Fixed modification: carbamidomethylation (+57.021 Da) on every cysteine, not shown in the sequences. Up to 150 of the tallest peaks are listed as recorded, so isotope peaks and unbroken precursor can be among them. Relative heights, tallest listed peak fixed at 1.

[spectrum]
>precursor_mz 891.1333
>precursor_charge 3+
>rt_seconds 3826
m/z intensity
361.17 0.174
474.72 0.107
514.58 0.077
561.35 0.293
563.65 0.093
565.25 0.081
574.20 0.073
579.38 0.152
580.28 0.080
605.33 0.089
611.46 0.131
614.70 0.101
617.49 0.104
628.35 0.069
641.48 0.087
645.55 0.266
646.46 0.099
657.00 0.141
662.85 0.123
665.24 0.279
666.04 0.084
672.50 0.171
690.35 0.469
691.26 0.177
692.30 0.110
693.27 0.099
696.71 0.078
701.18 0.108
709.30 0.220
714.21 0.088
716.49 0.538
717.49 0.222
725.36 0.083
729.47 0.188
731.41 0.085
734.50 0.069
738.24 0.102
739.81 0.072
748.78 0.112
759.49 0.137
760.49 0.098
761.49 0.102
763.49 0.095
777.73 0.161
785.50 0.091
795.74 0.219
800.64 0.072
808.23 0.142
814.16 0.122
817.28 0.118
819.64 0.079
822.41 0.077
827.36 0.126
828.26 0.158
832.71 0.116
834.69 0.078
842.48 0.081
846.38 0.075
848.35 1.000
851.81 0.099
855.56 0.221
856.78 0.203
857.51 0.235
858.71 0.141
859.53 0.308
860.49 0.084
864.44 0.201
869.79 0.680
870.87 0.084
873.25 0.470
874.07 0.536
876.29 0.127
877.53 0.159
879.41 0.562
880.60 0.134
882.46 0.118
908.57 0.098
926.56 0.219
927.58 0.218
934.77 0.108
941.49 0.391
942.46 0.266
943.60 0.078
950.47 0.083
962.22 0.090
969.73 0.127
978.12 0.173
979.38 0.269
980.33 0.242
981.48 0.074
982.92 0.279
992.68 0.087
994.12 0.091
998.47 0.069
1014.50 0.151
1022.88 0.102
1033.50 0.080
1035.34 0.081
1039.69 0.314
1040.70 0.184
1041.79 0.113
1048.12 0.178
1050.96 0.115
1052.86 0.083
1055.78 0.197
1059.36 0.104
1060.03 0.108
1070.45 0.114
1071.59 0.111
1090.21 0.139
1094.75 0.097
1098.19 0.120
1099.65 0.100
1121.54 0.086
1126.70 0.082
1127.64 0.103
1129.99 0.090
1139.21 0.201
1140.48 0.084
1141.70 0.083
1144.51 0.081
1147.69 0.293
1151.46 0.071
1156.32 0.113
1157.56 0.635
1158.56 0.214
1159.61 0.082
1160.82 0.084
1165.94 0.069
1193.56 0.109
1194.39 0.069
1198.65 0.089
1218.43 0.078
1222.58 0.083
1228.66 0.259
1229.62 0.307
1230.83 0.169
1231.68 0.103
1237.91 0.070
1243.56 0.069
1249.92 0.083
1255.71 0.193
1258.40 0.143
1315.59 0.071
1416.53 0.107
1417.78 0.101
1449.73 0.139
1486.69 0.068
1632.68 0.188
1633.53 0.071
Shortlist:
1) ERVFIAPLLSESTASENHESIWR, 99%
Monoisotopic mass: 2670.3402 Da; Explained intensity: 30%; Bonds covered: 16 of 22; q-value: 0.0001; Observed mass: 2670.378 Da; Stretches of unproven order: V3-A6, P7-L8, S12-T13, W22-R23
Annotated peaks: 848.35 y22+++, 1157.56 y9, 716.49 b6, 873.25 y15++, 690.35 y5, 941.49 y7, 1039.69 b9, 561.35 y4, 942.46 y7 iso1, 1228.66 y10, 717.49 b6 iso1, 926.56 b8, 1158.56 y9 iso1, 1255.71 b11, 1632.68 y14, 1040.70 b9 iso1, 691.26 y5 iso1, 361.17 y2, 827.36 y6, 1070.45 y8, 1156.32 b21++, 1193.56 y21++, 1099.65 b20++, 908.57 b8-H2O, 1126.70 b10, 1633.53 y14 iso1

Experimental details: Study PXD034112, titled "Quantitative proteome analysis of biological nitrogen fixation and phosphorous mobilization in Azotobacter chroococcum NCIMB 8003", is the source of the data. Experimental condition: organism: Azotobacter chroococcum; strain: NCIMB 8003; material: cells. The protease here was trypsin. Fragmentation was carried out by CID, with Orbitrap Fusion as the instrument. Fragment masses are of low resolution, good to about 0.5 m/z.